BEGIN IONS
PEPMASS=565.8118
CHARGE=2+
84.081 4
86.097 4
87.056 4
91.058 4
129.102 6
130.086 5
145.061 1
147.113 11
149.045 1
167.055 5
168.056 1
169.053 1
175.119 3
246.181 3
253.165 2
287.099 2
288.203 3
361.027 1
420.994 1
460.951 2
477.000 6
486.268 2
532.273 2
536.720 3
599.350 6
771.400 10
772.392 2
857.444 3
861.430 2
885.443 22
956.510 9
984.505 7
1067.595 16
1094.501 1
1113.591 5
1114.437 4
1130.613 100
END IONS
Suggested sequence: LRSEID[Carbamidomethyl]NVK, probability 90%
Elemental formula: C47H83N15O17
Explained intensity: 76%
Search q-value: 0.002
From protein: Keratin, type II cytoskeletal 1 (KRT1, P04264)
Residues: 408-416
Organism: Homo sapiens
Observed mass: 1129.609 Da
Identified fragments:
ion	m/z
K-NH3 immonium	84.081
L/I immonium	86.097
N immonium	87.056
y1-H2O	129.102
y1-NH3	130.086
y1	147.113
y2	246.181
b2-NH3	253.165
b4	486.268
y4	532.273
b5	599.350
b6	771.400
a7	857.444
y7	861.430
b7	885.443
a8	956.510
b8	984.505
precursor	1130.613

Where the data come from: Species sampled: Pseudomonas aeruginosa BWHPSA046. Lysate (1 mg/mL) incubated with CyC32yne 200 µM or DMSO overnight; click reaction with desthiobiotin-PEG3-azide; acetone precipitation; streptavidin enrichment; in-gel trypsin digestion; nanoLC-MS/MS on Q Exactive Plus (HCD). Conditions of this sample: strain: PAO1; material: total cell lysate; extract: streptavidin enrichment of desthiobiotin-clicked proteins. Digestion enzyme: trypsin. Data were collected on Q Exactive Plus. Multiply charged fragments may be listed at their singly charged m/z, since the data were charge-deconvoluted.